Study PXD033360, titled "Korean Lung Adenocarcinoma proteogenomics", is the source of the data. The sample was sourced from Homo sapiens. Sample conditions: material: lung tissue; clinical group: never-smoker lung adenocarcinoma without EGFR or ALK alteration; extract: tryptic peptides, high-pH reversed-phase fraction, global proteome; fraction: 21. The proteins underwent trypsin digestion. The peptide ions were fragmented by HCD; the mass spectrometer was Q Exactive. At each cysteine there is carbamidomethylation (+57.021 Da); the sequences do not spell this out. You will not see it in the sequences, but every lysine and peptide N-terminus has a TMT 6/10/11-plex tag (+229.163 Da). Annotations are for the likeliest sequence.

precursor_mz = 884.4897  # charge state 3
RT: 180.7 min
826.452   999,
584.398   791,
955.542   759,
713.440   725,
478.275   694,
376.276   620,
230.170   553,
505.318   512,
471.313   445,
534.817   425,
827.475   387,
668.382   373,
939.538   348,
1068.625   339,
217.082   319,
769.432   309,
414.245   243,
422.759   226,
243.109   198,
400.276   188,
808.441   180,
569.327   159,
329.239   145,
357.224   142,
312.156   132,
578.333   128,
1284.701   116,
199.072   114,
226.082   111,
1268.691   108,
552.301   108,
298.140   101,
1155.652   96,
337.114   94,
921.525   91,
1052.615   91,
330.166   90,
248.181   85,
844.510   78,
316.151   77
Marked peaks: y1 +K = 376.276, y2 +E = 505.318, y3 +Y = 668.382, y4 +T = 769.432, y5 +G = 826.452, y6 +L = 939.538, y7 +L = 1052.615, y9 +SE = 1268.691, b1 +V = 329.239, b2 +A = 400.276, b3 +A = 471.313, b4 +L = 584.398, b5 +E = 713.440, b7 +NQ = 955.542, b8 +I = 1068.625, b9 +S = 1155.652, b10 +E = 1284.701, y5-H2O = 808.441, y6-H2O = 921.525, int(SE-H2O) = 199.072, int(SE) = 217.082, int(NQ) = 243.109, int(SEV-H2O) = 298.140, int(ISE-H2O) = 312.156, int(SEV) = 316.151, int(ISE) = 330.166, whole tag = 230.170
Candidate: VAALENQISEVSELLGTYEK (confidence 99%)
Monoisotopic mass: 2650.4471 Da
Backbone bonds with an ion: 17 of 19
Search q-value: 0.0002
Organism: Homo sapiens
Precursor neutral mass: 2650.447 Da